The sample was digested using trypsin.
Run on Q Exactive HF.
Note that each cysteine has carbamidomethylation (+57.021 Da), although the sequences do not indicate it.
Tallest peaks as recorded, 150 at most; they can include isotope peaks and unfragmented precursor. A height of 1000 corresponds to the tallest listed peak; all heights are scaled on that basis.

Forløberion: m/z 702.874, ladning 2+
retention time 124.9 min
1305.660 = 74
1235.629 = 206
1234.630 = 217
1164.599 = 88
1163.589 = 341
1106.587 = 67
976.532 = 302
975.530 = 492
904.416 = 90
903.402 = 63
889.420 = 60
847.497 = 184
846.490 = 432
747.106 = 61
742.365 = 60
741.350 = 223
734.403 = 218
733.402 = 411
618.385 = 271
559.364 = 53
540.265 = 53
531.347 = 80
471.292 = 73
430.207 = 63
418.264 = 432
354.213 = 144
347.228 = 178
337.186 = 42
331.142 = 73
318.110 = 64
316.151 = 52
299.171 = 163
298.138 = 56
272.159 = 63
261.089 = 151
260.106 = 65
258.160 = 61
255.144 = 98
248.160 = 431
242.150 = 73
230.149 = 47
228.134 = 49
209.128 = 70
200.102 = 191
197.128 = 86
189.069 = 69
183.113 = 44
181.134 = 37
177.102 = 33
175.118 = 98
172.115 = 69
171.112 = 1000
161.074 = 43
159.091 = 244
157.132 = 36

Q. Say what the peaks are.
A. 248.160 y2, 347.228 y3, 418.264 y4, 531.347 y5, 618.385 y6, 733.402 y7, 846.490 y8, 975.530 y9, 1163.589 y11, 1234.630 y12, 1305.660 y13, 171.112 b2, 242.150 b3, 299.171 b4, 430.207 b5, 230.149 y2-H2O, 161.074 internal GM-CO, 189.069 internal GM, 200.102 internal AAG, 260.106 internal AGM, 261.089 internal ME, 272.159 internal SIA, 298.138 internal LDS-H2O, 316.151 internal LDS, 318.110 internal GME, 331.142 internal AAGM, 172.115 b2 iso1, 734.403 y7 iso1, 847.497 y8 iso1, 976.532 y9 iso1, 1164.599 y11 iso1, 1235.629 y12 iso1

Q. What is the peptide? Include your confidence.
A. VAAGMELDSIAVTK
Conf.: 99%